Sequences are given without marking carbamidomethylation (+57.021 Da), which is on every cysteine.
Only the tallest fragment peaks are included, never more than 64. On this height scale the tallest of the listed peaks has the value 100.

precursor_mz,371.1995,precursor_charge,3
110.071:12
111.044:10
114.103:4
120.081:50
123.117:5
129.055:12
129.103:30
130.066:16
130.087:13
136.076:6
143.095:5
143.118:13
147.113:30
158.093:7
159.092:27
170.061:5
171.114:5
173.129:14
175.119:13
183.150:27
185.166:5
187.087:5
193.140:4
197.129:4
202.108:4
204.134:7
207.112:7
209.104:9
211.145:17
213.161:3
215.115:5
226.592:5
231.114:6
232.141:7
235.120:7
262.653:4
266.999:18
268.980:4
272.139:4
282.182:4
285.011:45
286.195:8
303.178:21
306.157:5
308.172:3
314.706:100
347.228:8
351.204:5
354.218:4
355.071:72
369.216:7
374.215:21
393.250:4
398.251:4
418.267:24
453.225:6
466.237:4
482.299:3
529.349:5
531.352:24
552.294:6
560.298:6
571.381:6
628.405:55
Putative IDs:
1. FPHAVWAAGR, probability 99%
Monoisotopic mass: 1110.5723 Da; Precursor mass error: +3.9 ppm; Matched intensity: 22%; Cleavages seen: 6 of 9; Stretches of unproven order: F1-A4
Fragment assignments:
  175.12 y1
  232.14 y2
  303.18 y3
  374.22 y4
  560.30 y5
  453.23 b4
  552.29 b5
  158.09 y1-NH3
  215.12 y2-NH3
  272.14 y5-NH3++
  306.16 internal PHA
  308.17 internal HAV
  110.07 immonium H
  120.08 immonium F
  159.09 immonium W

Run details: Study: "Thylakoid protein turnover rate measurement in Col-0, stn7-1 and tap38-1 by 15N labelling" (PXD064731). The sample was obtained from Arabidopsis thaliana. Sample conditions: strain: Col-0; genotype: wild type; treatment: 15N metabolic labelling. The protease used was trypsin. Which instrument and fragmentation? Orbitrap Exploris 240 and HCD.